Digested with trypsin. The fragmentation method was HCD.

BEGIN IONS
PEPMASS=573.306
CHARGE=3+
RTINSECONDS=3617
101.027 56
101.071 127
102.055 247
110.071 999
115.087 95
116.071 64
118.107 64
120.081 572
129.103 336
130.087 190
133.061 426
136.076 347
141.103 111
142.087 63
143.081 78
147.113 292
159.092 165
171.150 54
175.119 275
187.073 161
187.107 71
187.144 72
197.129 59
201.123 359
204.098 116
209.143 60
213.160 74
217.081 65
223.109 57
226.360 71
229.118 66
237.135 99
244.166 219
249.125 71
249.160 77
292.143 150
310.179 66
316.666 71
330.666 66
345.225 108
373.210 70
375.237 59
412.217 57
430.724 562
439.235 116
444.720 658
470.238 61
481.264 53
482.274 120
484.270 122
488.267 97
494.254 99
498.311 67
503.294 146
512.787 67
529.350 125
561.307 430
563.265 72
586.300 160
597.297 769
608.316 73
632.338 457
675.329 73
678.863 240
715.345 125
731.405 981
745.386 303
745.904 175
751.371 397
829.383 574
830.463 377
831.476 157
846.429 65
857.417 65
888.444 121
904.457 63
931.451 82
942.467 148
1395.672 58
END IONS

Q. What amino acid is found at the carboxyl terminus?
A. Arginine, i.e. R.

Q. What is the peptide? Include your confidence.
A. DLPRDPGHVVEQLSR
Match confidence: confident

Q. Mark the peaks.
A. 175.119 y1; 375.237 y3; 503.294 y4; 632.338 y5; 316.666 y5++; 731.405 y6; 830.463 y7; 484.270 y8++; 512.787 y9++; 561.307 y10++; 745.386 y13++; 229.118 b2; 482.274 b4; 597.297 b5; 751.371 b7; 888.444 b8; 444.720 b8++; 494.254 b9++; 608.316 b11++; 201.123 a2; 237.135 int HV; 292.143 int PGH; 101.071 imm. Q; 102.055 imm. E; 110.071 imm. H

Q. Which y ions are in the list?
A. y1, y3, y4, y5, y6, y7, y8, y9, y10 and y13.

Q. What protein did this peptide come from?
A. Neuronal pentraxin-2 (NPTX2, P47972), residues 115 to 129.

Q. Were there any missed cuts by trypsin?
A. 1; cleavage was missed after R4.

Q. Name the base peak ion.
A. For m/z 110.071, the assignment is imm. H: the immonium ion of histidine.